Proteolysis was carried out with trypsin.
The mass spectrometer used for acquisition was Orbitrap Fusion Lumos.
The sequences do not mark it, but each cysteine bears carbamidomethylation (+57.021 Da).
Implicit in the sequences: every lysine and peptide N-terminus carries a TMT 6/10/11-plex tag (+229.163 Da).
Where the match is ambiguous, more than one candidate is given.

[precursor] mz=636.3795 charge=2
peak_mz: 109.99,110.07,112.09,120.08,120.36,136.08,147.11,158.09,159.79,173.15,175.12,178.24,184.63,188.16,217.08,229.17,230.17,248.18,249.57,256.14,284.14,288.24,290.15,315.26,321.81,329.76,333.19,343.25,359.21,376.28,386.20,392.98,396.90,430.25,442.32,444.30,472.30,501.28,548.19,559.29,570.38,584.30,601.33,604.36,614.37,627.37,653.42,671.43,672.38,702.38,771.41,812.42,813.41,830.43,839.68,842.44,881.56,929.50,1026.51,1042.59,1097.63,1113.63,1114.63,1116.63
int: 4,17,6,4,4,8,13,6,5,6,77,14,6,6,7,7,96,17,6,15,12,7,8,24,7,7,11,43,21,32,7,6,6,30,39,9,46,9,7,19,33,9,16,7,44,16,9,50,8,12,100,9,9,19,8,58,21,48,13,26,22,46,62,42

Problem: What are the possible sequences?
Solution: LVQTPLTDR (99%)

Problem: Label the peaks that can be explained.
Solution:
mz,ion
175.12,y1
290.15,y2
601.33,y5
702.38,y6
830.43,y7
929.50,y8
343.25,b1
442.32,b2
570.38,b3
671.43,b4
881.56,b6
1097.63,b8
158.09,y1-NH3
584.30,y5-NH3
812.42,y7-H2O
813.41,y7-NH3
653.42,b4-H2O
315.26,a1
627.37,prec-H2O 2+
112.09,immonium R-NH3
230.17,tag ion

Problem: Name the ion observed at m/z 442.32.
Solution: The peak at m/z 442.32 is the ion b2, which here means the first 2 residues (LV), charge 1+.

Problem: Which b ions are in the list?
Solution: b1, b2, b3, b4, b6 and b8.